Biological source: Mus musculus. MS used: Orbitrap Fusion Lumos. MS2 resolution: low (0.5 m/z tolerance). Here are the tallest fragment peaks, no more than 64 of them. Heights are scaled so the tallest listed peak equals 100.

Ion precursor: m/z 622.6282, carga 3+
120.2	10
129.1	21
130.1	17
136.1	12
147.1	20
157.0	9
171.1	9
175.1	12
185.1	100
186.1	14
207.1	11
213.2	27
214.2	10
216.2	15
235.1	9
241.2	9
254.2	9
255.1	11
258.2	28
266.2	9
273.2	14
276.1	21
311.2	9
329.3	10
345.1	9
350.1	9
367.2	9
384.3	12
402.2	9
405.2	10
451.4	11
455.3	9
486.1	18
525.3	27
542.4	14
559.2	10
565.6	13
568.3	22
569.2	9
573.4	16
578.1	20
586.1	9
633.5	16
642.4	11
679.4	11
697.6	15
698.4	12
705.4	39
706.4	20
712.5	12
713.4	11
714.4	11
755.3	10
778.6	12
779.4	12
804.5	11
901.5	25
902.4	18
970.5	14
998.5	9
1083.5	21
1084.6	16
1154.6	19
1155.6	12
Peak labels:
mz,ion
147.1,y_1+ +K
276.1,y_2+ +E
405.2,y_3+ +E
568.3,y_4+ +Y
705.4,y_5+ +H
804.5,y_6+ +V
901.5,y_7+ +P
451.4,y_7++
755.3,y_12++
213.2,b_2+ +VL
129.1,y_1-H2O+
258.2,y_2-H2O+
970.5,y_8-H3PO4+
1083.5,y_9-H3PO4+
542.4,y_9-H3PO4++
1154.6,y_10-H3PO4+
642.4,y_11-H3PO4++
778.6,y_14-H3PO4++
185.1,a_2+
329.3,a_4+
136.1,immonium Y
569.2,y_4+ isotope
706.4,y_5+ isotope
902.4,y_7+ isotope
1084.6,y_9-H3PO4+ isotope
1155.6,y_10-H3PO4+ isotope
Sequence: VLGSQEALS(ph)PVHYEEK
Confidence in the match: 99%
Monoisotopic mass: 1864.8608 Da | Precursor mass error: +1.0 ppm | Bond coverage: 9 of 15 | Protein match: Amine oxidase [flavin-containing] A (Maoa, Q64133) | Position in protein: 380-395 | Organism: Mus musculus | Precursor neutral mass: 1864.863 Da | Stretches of unproven order: V1-L2, G3-S4, Q5-S9